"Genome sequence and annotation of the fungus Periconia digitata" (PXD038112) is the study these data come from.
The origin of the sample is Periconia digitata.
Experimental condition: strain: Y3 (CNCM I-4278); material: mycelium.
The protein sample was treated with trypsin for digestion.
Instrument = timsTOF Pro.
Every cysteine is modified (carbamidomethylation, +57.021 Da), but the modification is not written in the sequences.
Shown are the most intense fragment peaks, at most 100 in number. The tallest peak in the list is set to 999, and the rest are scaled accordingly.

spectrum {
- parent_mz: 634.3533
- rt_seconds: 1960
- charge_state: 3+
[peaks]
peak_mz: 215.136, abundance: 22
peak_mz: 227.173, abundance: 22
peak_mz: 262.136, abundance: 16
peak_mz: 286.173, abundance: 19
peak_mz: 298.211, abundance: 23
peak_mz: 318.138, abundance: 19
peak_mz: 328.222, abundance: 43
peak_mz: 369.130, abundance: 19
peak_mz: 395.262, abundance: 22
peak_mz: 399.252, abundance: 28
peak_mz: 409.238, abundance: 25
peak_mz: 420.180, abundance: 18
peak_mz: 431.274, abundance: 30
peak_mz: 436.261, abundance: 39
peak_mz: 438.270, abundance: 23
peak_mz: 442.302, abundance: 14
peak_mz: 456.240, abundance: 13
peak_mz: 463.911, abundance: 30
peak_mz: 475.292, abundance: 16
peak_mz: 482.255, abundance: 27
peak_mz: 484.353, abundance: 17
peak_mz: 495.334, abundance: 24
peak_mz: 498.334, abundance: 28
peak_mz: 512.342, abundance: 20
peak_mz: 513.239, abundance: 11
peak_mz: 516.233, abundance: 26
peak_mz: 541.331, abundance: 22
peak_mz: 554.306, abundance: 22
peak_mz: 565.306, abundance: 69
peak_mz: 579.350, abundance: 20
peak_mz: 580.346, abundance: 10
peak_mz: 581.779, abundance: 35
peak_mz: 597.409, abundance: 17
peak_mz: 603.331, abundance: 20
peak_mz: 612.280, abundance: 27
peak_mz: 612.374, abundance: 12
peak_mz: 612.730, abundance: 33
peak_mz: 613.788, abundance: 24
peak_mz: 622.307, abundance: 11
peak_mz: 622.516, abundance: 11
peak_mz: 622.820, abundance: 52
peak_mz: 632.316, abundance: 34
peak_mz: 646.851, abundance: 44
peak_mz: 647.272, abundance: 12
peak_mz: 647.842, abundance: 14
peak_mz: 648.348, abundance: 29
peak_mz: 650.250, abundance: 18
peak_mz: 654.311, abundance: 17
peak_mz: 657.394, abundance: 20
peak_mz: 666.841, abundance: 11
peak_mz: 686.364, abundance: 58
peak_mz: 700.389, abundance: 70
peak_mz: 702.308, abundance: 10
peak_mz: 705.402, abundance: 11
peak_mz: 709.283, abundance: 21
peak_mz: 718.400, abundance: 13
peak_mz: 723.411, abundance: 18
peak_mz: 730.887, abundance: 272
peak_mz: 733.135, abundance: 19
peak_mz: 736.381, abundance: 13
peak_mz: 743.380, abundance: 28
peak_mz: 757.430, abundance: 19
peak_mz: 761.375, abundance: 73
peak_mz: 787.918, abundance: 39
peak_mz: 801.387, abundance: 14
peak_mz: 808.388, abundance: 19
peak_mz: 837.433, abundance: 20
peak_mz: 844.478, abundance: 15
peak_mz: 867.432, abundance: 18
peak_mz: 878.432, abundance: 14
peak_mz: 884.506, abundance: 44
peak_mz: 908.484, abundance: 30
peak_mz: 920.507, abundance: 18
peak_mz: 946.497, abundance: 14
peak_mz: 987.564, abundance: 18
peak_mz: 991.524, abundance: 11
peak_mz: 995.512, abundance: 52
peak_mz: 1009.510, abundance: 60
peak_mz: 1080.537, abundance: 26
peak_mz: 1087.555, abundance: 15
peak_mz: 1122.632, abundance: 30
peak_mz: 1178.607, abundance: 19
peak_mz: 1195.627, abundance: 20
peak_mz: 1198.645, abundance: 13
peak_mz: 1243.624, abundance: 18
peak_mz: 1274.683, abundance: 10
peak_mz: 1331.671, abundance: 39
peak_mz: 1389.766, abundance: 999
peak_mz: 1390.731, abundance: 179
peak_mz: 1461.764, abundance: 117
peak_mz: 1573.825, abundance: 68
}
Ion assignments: 262.14: y2, 603.33: y5, 700.39: y6, 837.43: y7, 908.48: y8, 995.51: y9, 1195.63: y11, 646.85: y12 2+, 730.89: y14 2+, 215.14: b2, 328.22: b3, 512.34: b5, 1178.61: y11-NH3, 1274.68: y12-H2O, 686.36: y13-H2O 2+, 705.40: b14-H2O 2+
Match: TLLLAPPSISAHPEVLDK - 0.99
Calculated monoisotopic mass: 1900.0670 Da; Mass error: -15.2 ppm; Share of listed intensity explained: 19%; Source protein: Anamorsin homolog (PDIGIT_LOCUS11209, A0A9W4UKX7); Location: 6-23; Taxon: Periconia digitata; Observed mass: 1900.038 Da